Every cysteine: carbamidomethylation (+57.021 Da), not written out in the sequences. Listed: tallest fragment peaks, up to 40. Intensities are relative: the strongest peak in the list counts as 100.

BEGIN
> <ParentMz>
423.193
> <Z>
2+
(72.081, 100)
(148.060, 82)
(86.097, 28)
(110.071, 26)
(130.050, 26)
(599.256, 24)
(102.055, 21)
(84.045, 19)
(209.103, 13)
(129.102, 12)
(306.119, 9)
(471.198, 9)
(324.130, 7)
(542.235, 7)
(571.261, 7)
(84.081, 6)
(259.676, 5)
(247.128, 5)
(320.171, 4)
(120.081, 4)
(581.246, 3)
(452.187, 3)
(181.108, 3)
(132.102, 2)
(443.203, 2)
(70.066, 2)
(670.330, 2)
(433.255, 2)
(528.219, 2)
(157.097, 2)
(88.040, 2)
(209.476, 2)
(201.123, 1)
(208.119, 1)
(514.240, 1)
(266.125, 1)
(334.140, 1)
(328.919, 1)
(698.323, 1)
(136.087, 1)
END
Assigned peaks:
148.06,y_1
247.13,y_2
209.10,b_2
324.13,b_3
471.20,b_4
542.24,b_5
599.26,b_6
698.32,b_7
130.05,y_1-H2O
306.12,b_3-H2O
581.25,b_6-H2O
181.11,a_2
443.20,a_4
514.24,a_5
571.26,a_6
670.33,a_7
129.10,internal-GV-CO
157.10,internal-GV
334.14,internal-ADF
72.08,immonium V
84.05,immonium E-H2O
88.04,immonium D
102.06,immonium E
110.07,immonium H
120.08,immonium F
Best hit: HADFAGVE
Reliability: 0.99
Chemical formula: C37H52N10O13
Monoisotopic mass: 844.3715 Da
Explained intensity: 86%
Order not shown by the fragments: H1-A2

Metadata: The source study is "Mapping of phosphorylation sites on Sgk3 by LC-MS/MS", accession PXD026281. The sample comes from Homo sapiens. The study maps phosphorylation sites on recombinant human Sgk3 kinase purified from two expression hosts, insect Sf9 cells and human HEK 293T cells, to check stimulation loop, turn motif and hydrophobic motif phosphorylation. Each purified protein was digested with GluC and analysed by LC-MS/MS. Affinity- and ion-exchange-purified Sgk3 was reduced, alkylated with iodoacetamide, digested with GluC in urea/ammonium bicarbonate, and desalted on C18 stagetips. Nano-LC on a C18 column with a 60 min gradient, then data-dependent HCD on a Q Exactive HF or HF-X. Sample conditions: strain: HEK 293T cells (expression host); material: purified recombinant Sgk3 protein; extract: GluC digest. Proteolysis: Glu-C. Fragment m/z values are singly charged equivalents where a charge could be assigned, and as recorded otherwise.